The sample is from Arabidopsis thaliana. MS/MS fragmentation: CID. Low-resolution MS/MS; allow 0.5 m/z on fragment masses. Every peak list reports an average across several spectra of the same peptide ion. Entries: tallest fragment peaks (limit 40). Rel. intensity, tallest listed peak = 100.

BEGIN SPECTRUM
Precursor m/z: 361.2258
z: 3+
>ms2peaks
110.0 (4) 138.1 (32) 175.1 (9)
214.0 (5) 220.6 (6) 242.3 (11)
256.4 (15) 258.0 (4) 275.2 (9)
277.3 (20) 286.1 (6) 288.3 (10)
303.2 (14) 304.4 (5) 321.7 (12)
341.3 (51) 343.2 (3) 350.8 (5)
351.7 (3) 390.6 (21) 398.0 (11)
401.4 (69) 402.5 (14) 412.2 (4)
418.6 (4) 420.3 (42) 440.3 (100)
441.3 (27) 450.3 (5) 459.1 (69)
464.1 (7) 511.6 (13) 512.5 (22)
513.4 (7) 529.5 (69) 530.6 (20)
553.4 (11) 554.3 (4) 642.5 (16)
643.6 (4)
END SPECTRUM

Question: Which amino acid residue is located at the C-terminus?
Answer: It is lysine (K).

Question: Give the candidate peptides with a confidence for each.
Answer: [Dimethyl]-HHHIQLIK[Dimethyl], probability 0.99

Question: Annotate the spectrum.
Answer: 110.0 [immonium H] | 138.1 [a1] | 175.1 [y1] | 220.6 [b3^2] | 275.2 [a2] | 277.3 [b4^2] | 288.3 [y2] | 303.2 [b2] | 321.7 [y5^2] | 341.3 [b5^2] | 390.6 [y6^2] | 398.0 [b6^2] | 401.4 [y3] | 402.5 [y3 13C] | 412.2 [a3] | 440.3 [b3] | 441.3 [b3 13C] | 459.1 [y7^2] | 529.5 [y4] | 530.6 [y4 13C] | 553.4 [b4] | 554.3 [b4 13C] | 642.5 [y5] | 643.6 [y5 13C]

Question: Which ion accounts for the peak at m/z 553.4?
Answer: m/z 553.4 = b4; the first 4 residues (HHHI), charge 1+.

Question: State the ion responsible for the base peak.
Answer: m/z: 440.3 | Ion: b3 | Description: the first 3 residues (HHH), charge 1+

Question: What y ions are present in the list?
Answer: y1, y2, y3, y4, y5, y6 and y7.

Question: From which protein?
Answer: LIM domain-containing protein WLIM1 (WLIM1, Q94JX5), residues 160 to 167.